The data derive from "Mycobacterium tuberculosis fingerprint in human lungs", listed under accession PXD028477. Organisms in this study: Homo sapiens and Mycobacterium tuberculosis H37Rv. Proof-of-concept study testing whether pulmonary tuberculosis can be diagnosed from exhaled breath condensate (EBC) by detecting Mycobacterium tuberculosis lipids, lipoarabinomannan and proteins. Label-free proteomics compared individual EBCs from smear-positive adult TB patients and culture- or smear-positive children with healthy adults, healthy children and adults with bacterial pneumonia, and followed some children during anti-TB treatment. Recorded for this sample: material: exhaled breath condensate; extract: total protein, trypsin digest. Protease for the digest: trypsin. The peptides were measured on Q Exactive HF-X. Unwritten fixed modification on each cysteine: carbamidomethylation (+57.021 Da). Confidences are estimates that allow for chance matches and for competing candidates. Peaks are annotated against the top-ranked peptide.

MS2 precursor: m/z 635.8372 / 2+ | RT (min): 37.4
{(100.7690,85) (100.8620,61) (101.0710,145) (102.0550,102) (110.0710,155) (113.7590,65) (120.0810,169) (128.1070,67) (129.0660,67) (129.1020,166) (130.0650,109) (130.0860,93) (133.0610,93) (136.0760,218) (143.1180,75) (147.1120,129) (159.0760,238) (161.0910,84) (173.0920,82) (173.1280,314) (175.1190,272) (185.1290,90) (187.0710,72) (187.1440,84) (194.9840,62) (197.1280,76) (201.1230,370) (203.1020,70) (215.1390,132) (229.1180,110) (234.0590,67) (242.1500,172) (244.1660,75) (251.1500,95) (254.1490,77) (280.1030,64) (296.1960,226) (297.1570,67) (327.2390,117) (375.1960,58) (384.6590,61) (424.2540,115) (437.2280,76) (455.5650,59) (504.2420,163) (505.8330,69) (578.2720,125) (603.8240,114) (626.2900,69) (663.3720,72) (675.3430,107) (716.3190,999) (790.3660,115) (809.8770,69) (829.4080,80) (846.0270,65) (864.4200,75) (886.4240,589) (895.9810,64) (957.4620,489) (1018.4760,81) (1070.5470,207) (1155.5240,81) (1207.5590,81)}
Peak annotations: 175.1190 -> y1, 375.1960 -> y3, 504.2420 -> y4, 716.3190 -> y6, 829.4080 -> y7, 886.4240 -> y8, 957.4620 -> y9, 1070.5470 -> y10, 201.1230 -> b2, 296.1960 -> b3-H2O, 424.2540 -> b5-H2O, 173.1280 -> a2, 101.0710 -> internal-AG-CO, 129.0660 -> internal-AG, 185.1290 -> internal-IA, 187.1440 -> internal-TI-CO, 197.1280 -> internal-TI-H2O, 215.1390 -> internal-TI, 242.1500 -> internal-IAG, 102.0550 -> Imm-E
Match: VTIAGIPDEAER
Match confidence: very high, 99%
Modified residues: none | Intensity explained: 53% | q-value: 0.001 | Neutral mass: 1269.660 Da | Residues the ladder does not order: V1-T2, P7-D8, A10-E11